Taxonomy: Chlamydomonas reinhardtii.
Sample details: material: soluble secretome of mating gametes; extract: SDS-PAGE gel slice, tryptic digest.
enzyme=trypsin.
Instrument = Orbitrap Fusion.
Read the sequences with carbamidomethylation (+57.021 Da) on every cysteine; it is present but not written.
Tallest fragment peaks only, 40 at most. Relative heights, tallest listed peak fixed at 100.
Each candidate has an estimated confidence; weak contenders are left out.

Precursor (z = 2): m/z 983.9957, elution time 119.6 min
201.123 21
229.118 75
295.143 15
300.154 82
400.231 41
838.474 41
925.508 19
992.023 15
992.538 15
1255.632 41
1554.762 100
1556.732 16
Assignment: DLALPSDGSWSPVELPAGR (confidence 90%)
Mods: none
Precursor error: -1.4 ppm
Matched intensity: 87%
Bonds covered: 7 of 18
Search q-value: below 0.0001
Protein's organism: Chlamydomonas reinhardtii
Neutral mass: 1965.977 Da
Residues whose order the peaks leave open: D1-L2, P5-D7, G8-W10, P12-L15, P16-R19
Peak identities:
201.123 21 a2
229.118 75 b2
295.143 15 unknown
300.154 82 b3
400.231 41 y4
838.474 41 y8
925.508 19 y9
992.023 15 unknown
992.538 15 unknown
1255.632 41 y12
1554.762 100 y15
1556.732 16 unknown